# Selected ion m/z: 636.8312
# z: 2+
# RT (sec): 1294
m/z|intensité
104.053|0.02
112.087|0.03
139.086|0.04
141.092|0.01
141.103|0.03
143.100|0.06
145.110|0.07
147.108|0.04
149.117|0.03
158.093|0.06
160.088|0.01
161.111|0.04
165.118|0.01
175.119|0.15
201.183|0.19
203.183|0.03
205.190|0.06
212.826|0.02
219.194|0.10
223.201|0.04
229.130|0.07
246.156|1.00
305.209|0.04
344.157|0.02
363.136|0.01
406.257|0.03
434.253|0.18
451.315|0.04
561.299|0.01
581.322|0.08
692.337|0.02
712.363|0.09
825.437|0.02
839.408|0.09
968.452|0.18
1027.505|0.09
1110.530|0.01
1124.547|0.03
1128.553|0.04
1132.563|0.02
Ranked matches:
#1 (+304.21)-EFMISDAR: 99%
Modified residues: an iTRAQ 8-plex tag on the N-terminus
Formula: C48[13C]7H89N14[15N]O17S
Share of listed intensity explained: 64%
Backbone bonds with an ion: 6 of 7
From protein: Coactosin-like protein (A0A3Q1G764)
Species: Acanthochromis polyacanthus
Fragment assignments: 175.119 = y1; 246.156 = y2; 561.299 = y5; 692.337 = y6; 839.408 = y7; 434.253 = b1; 581.322 = b2; 712.363 = b3; 825.437 = b4; 1027.505 = b6; 158.093 = y1-NH3; 229.130 = y2-NH3; 344.157 = y3-NH3; 406.257 = a1; 104.053 = immonium M; 112.087 = immonium R-NH3; 305.209 = intact tag

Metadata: Biological source: Acanthochromis polyacanthus. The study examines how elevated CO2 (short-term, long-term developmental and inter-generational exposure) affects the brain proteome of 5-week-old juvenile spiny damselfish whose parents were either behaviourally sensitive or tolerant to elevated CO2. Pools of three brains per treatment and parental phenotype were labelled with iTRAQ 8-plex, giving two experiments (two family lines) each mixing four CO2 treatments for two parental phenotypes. Sample conditions: material: whole brain; time: juvenile, 5 weeks old; extract: protein, tryptic peptides, SCX fractionated; mixed channels: control and elevated CO2 (short-term, long-term, inter-generational) for sensitive and tolerant parental phenotypes. Cleavage enzyme: trypsin. The measurements were made on Q Exactive HF.